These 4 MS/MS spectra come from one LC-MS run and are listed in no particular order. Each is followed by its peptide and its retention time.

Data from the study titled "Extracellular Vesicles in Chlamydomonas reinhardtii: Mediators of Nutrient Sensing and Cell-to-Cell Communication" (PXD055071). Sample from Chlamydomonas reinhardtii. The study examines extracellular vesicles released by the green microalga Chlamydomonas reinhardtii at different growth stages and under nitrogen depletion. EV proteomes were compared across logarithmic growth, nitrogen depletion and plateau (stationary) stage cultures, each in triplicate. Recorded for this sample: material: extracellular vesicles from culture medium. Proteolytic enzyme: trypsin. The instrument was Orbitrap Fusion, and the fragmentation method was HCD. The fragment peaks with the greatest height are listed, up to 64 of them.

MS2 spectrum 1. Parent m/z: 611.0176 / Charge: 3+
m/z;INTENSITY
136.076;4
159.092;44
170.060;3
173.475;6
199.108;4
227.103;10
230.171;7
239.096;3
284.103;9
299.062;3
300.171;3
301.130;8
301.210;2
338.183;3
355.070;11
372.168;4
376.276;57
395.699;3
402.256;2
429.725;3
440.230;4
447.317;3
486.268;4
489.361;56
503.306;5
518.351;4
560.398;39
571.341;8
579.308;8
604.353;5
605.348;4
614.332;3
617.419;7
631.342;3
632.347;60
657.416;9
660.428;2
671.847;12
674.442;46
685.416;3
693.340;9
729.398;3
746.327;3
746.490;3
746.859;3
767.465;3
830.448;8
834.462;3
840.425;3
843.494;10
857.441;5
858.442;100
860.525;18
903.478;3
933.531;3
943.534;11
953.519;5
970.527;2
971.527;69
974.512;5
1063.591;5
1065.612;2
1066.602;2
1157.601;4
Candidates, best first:
1. [TMT6plex]-ATTEPEIWNAIK[TMT6plex] - 0.99
Labelled peaks: y(1) 376.276; y(2) 489.361; y(3) 560.398; y(4) 674.442; y(5) 860.525; b(1) 301.210; b(2) 402.256; b(3) 503.306; b(4) 632.347; b(5) 729.398; b(6) 858.442; b(7) 971.527; b(8) 1157.601; y(4)-NH3 657.416; y(5)-NH3 843.494; b(4)-H2O 614.332; b(6)-H2O 840.425; b(7)-H2O 953.519; a(4) 604.353; a(6) 830.448; a(7) 943.534; prec-NH3(3+) 605.348; internal-EP-CO 199.108; internal-EP 227.103; internal-IW 300.171; internal-WN 301.130; internal-WNA 372.168; imm W 159.092; cleaved tag 230.171
Retention time: 29.2 min

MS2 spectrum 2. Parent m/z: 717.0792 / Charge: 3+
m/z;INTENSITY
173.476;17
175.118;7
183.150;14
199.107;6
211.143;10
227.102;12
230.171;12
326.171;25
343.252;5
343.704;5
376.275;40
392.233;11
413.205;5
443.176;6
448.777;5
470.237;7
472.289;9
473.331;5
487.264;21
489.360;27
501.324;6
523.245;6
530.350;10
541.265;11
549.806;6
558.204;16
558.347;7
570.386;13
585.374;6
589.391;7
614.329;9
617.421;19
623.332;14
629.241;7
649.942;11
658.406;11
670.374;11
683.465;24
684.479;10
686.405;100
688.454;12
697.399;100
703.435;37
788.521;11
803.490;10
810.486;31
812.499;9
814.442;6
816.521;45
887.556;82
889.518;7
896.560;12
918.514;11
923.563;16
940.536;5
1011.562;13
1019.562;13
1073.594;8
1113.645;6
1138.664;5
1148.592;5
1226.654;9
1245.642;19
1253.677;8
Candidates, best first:
1. [TMT6plex]-LSAGQPLDSQLLPLPAGSR - 0.99
Labelled peaks: y(1) 175.118; y(5) 487.264; y(7) 697.399; y(8) 810.486; y(9) 923.563; y(11) 1138.664; y(12) 1253.677; b(1) 343.252; b(3) 501.324; b(4) 558.347; b(5) 686.405; b(8) 1011.562; b(10) 1226.654; y(5)-NH3 470.237; a(3) 473.331; a(4) 530.350; a(5) 658.406; internal-PLD 326.171; internal-PLDS 413.205; internal-PLDSQ 541.265; cleaved tag 230.171
Retention time: 31.2 min

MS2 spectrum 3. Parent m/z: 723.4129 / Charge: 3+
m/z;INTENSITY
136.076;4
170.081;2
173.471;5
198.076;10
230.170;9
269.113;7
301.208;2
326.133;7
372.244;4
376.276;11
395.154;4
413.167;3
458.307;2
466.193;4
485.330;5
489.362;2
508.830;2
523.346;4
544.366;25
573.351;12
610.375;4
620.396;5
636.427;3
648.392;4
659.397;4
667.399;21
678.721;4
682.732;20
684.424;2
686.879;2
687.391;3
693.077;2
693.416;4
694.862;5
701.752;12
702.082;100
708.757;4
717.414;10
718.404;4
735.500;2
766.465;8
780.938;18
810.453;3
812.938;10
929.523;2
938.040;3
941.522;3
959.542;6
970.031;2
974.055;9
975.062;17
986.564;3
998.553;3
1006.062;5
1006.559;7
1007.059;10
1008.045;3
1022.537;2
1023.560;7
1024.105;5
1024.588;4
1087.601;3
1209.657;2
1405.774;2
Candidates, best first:
1. [TMT6plex]-AALYM[Oxidation]LDEK[TMT6plex]DPAK[TMT6plex] - 0.99
Labelled peaks: y(1) 376.276; y(3) 544.366; y(4) 659.397; y(5)(2+) 508.830; y(6)(2+) 573.351; b(1) 301.208; b(2) 372.244; b(3) 485.330; b(4) 648.392; b(10)(2+) 812.938; b(7)-CH4SO 959.542; a(4) 620.396; prec-CH4SO(3+) 702.082; prec-H2O(3+) 717.414; imm Y 136.076; cleaved tag 230.170
Retention time: 23.4 min

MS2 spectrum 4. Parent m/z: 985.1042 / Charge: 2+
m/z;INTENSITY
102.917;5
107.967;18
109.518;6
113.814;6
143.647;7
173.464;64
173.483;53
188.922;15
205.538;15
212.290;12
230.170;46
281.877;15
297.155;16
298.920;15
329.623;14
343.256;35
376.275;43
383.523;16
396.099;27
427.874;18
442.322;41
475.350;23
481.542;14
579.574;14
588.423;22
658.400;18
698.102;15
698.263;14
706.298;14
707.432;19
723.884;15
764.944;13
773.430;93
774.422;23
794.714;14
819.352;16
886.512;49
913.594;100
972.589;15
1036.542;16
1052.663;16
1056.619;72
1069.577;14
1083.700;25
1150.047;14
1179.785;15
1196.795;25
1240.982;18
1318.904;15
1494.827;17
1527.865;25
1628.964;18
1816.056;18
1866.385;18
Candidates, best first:
1. [TMT6plex]-LVSEDLVAPVELVK[TMT6plex] - 0.99
Labelled peaks: y(1) 376.275; y(2) 475.350; y(3) 588.423; y(6) 913.594; y(8) 1083.700; y(9) 1196.795; y(12) 1527.865; b(1) 343.256; b(2) 442.322; b(4) 658.400; b(5) 773.430; b(6) 886.512; b(8) 1056.619; cleaved tag 230.170
Retention time: 34.7 min